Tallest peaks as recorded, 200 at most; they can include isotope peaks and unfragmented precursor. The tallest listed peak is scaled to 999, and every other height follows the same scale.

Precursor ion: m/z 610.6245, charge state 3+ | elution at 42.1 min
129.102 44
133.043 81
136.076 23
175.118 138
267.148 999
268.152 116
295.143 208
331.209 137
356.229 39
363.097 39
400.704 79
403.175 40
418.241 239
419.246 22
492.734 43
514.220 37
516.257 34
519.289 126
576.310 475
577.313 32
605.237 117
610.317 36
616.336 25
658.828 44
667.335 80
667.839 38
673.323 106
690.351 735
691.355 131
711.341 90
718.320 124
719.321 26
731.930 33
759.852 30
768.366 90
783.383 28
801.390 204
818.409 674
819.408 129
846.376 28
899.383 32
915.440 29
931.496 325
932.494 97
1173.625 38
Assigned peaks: y1 at 175.118 | y3 at 331.209 | y4 at 418.241 | y5 at 519.289 | y6 at 576.310 | y7 at 690.351 | y8 at 818.409 | y9 at 931.496 | y10 at 1173.625 | y11++ at 667.335 | y13++ at 768.366 | b2 at 295.143 | y7-NH3 at 673.323 | y8-NH3 at 801.390 | y8-H2O++ at 400.704 | y11-NH3++ at 658.828 | y13-NH3++ at 759.852 | a2 at 267.148 | int K[+114.0429]I at 356.229 | int SDC[+57.0215] at 363.097 | int C[+57.0215]K[+114.0429] at 403.175 | int C[+57.0215]K[+114.0429]I at 516.257 | int SDC[+57.0215]K[+114.0429] at 605.237 | imm C(cam) at 133.043 | a2 isotope at 268.152 | y4 isotope at 419.246 | y6 isotope at 577.313 | y11++ isotope at 667.839 | y7 isotope at 691.355 | y8 isotope at 819.408 | y9 isotope at 932.494
Match: FFSDC[+57.0215]K[+114.0429]IQNGTSGVR
Probability: 0.99
Next best: -
PTMs: carbamidomethylation on C5 and a diglycine remnant of ubiquitin on K6
Molecular formula: C77H120N24O26S
Mass error: -0.5 ppm
Intensity explained: 90%

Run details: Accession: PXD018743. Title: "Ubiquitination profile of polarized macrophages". The sample was sourced from Mus musculus. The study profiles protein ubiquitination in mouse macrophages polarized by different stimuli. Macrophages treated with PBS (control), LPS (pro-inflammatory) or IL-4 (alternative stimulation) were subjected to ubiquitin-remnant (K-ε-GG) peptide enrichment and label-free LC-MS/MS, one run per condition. Sample details: material: macrophages; treatment: lipopolysaccharide; extract: K-ε-GG ubiquitin remnant peptide enrichment. Proteolysis: trypsin. Fragmentation: HCD; instrument: Q Exactive.